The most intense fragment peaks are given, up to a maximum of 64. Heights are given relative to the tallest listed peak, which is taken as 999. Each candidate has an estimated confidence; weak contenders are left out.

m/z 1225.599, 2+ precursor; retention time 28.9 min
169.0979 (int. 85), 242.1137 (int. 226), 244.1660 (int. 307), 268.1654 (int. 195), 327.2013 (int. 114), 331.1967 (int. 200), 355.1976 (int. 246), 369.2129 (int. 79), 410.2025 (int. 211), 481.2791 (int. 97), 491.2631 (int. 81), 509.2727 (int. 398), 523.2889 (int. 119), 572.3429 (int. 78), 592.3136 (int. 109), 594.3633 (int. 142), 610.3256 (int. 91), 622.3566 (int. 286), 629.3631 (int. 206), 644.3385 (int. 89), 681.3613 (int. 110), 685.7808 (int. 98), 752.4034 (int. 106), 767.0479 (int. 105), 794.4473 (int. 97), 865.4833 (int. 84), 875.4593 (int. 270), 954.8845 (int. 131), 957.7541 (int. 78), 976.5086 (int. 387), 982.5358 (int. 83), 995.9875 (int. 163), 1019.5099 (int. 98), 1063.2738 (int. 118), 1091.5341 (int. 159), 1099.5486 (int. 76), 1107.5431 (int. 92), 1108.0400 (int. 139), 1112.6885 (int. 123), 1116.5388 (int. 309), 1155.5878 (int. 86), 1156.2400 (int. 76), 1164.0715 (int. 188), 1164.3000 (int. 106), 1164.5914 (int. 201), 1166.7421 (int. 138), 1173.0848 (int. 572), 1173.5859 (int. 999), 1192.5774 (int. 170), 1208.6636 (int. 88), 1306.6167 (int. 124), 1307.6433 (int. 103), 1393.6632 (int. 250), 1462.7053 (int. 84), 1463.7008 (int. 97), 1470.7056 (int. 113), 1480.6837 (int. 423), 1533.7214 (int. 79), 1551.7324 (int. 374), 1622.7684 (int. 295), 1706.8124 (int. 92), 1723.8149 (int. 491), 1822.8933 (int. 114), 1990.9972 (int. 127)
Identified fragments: -
Leading candidate: no reliable match

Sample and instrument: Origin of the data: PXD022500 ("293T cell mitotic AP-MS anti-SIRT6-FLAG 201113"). organism=Homo sapiens. Experimental condition: strain: HEK293T; material: cells; treatment: paclitaxel (mitotic arrest); time: mitosis; medium: DMEM with 10% fetal bovine serum; extract: anti-FLAG immunoprecipitation, in-gel digest. The protease here was trypsin. Spectra were recorded on Q Exactive HF using HCD fragmentation.